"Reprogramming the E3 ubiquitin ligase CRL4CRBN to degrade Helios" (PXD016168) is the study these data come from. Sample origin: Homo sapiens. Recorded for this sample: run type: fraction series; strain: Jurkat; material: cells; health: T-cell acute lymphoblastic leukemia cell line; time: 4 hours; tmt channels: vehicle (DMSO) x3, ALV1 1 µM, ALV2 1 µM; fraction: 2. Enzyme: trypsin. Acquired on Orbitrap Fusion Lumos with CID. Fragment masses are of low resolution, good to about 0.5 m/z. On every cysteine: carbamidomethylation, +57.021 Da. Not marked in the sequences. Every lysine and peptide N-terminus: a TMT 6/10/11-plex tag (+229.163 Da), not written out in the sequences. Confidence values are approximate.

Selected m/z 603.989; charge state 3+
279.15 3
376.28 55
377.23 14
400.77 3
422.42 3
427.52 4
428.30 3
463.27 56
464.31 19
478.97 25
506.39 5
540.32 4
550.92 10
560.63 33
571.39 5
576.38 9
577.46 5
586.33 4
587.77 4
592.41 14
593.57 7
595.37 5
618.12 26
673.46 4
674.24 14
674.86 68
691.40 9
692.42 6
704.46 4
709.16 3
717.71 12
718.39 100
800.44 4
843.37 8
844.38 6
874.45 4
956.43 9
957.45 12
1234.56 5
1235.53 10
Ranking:
1. EPEEELYDLSK - 99%
PTMs: only the fixed ones; Molecular formula: C75[13C]8H130N14[15N]2O28; Intensity explained: 49%; Cleavages seen: 6 of 10; Source protein: Fermitin family homolog 3 (FERMT3, Q86UX7); Taxon: Homo sapiens; Residues whose order the peaks leave open: E1-E5
Ion assignments: 376.28 (y1) | 377.23 (y1 isotope) | 422.42 (b5 2+) | 463.27 (y2) | 464.31 (y2 isotope) | 478.97 (b6 2+) | 560.63 (b7 2+) | 576.38 (y3) | 618.12 (b8 2+) | 673.46 (y4-H2O) | 674.24 (b9 2+) | 691.40 (y4) | 843.37 (b5) | 956.43 (b6) | 1234.56 (b8)